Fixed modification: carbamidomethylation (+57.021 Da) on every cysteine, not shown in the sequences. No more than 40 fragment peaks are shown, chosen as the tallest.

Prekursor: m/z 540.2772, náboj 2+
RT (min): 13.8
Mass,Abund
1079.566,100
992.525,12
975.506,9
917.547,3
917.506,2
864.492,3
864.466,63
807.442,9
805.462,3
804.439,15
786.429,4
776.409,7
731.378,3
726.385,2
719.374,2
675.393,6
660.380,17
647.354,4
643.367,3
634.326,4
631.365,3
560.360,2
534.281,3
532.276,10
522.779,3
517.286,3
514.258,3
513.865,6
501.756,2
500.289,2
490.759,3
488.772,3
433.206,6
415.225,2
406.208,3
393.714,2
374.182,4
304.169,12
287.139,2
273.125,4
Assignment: SQGFKVEER - high, 99%
Chemical formula: C46H74N14O16 | Calculated monoisotopic mass: 1078.5407 Da | Backbone bonds with an ion: 7 of 8
Annotated peaks:
b3 273.125
y2-NH3 287.139
y2 304.169
y3 433.206
y4-H2O 514.258
y4 532.276
b6 647.354
y5 660.380
b7 776.409
y6 807.442
y7 864.466
y8-NH3 975.506
y8 992.525

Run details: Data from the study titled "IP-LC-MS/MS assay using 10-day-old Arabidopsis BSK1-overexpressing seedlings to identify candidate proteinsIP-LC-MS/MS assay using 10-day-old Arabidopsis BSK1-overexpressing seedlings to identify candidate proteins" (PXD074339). The sample originates from Arabidopsis thaliana. The peptides result from digestion with trypsin. Instrument: timsTOF Pro (fragmentation by CID).